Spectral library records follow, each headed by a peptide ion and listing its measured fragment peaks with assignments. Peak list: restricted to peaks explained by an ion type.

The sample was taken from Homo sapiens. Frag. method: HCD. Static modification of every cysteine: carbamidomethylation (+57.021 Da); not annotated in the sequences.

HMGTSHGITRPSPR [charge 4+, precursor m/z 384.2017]
mass=442.263, height=999 (y8^2+); mass=110.073, height=687 (imm. H); mass=340.865, height=268 (y9^3+); mass=633.345, height=213 (y12^2+); mass=269.109, height=175 (b2);
mass=456.260, height=163 (y4); mass=510.793, height=144 (y9^2+); mass=422.565, height=137 (y12^3+); mass=496.201, height=107 (b5-H2O); mass=413.752, height=93 (y7^2+);
mass=466.247, height=92 (y13^3+); mass=554.309, height=92 (y10^2+); mass=514.210, height=91 (b5); mass=379.698, height=77 (prec-H2O^4+); mass=354.651, height=56 (b7^2+);
mass=696.383, height=55 (y6-NH3); mass=357.210, height=52 (y6^2+); mass=143.119, height=48 (int(GI-CO)); mass=379.951, height=47 (prec-H2O^4+ isotope); mass=604.830, height=46 (y11^2+);
mass=409.170, height=43 (b4-H2O); mass=326.138, height=43 (b6^2+); mass=369.878, height=26 (y10^3+); mass=175.121, height=26 (y1); mass=308.121, height=26 (b3-H2O);
mass=624.341, height=24 (y12-H2O^2+); mass=317.134, height=24 (b6-H2O^2+); mass=360.181, height=23 (b10^3+); mass=272.174, height=23 (y2); mass=403.557, height=23 (y11^3+);
mass=255.147, height=17 (y2-NH3); mass=241.112, height=17 (a2); mass=545.305, height=16 (y10-H2O^2+); mass=171.115, height=16 (int(GI))
Conf.: 99%

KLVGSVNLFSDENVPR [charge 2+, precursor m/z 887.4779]
mass=1433.708, height=999 (y13); mass=1190.580, height=943 (y10); mass=963.451, height=894 (y8); mass=1532.783, height=542 (y14); mass=816.382, height=487 (y7);
mass=878.967, height=475 (prec-NH3^2+); mass=614.325, height=435 (y5); mass=272.172, height=425 (y2); mass=1076.535, height=395 (y9); mass=1290.657, height=302 (b12 isotope);
mass=1289.660, height=288 (b12); mass=341.255, height=276 (b3); mass=878.465, height=271 (prec-H2O^2+); mass=185.165, height=213 (int(LV-CO)); mass=323.244, height=202 (b3-H2O);
mass=1646.864, height=163 (y15 isotope); mass=811.505, height=162 (b8); mass=242.187, height=157 (b2); mass=584.378, height=150 (b6); mass=758.381, height=145 (y14-NH3^2+);
mass=757.876, height=95 (y14-H2O^2+); mass=1376.681, height=90 (y12); mass=729.353, height=88 (y6); mass=213.160, height=87 (int(LV)); mass=1645.859, height=84 (y15);
mass=556.380, height=79 (a6); mass=175.118, height=77 (y1); mass=398.275, height=77 (b4); mass=255.144, height=72 (y2-NH3); mass=743.388, height=72 (b14-NH3^2+);
mass=371.238, height=64 (y3); mass=814.929, height=63 (y15-NH3^2+); mass=814.415, height=57 (y15-H2O^2+); mass=566.370, height=55 (b6-H2O)
Conf.: 99%

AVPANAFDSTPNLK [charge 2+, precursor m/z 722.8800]
mass=637.824, height=999 (y12^2+); mass=921.470, height=793 (y8); mass=471.294, height=721 (y4); mass=1106.547, height=598 (y10); mass=283.141, height=579 (int(PAN));
mass=774.401, height=545 (y7); mass=169.098, height=499 (int(PA)); mass=659.374, height=410 (y6); mass=354.178, height=394 (int(PANA)); mass=141.103, height=373 (int(PA-CO));
mass=992.505, height=338 (y9); mass=1274.643, height=265 (y12); mass=1177.588, height=261 (y11); mass=629.311, height=253 (y12-NH3^2+); mass=143.118, height=229 (a2);
mass=616.273, height=151 (int(PANAFD)); mass=212.104, height=119 (int(PN)); mass=572.344, height=113 (y5); mass=454.266, height=105 (y4-NH3); mass=260.197, height=99 (y2);
mass=186.088, height=93 (int(AN)); mass=147.113, height=92 (y1); mass=325.188, height=87 (int(PNL)); mass=171.113, height=84 (b2); mass=501.247, height=82 (int(PANAF));
mass=129.103, height=81 (y1-H2O); mass=1089.532, height=73 (y10-NH3); mass=628.819, height=53 (y12-H2O^2+); mass=158.093, height=41 (int(AN-CO)); mass=120.081, height=41 (imm. F);
mass=130.086, height=38 (y1-NH3); mass=374.241, height=38 (y3); mass=268.166, height=37 (b3); mass=257.125, height=35 (int(ANA)); mass=641.363, height=34 (y6-H2O);
mass=357.214, height=32 (y3-NH3); mass=436.219, height=29 (b5-NH3)
Conf.: 99%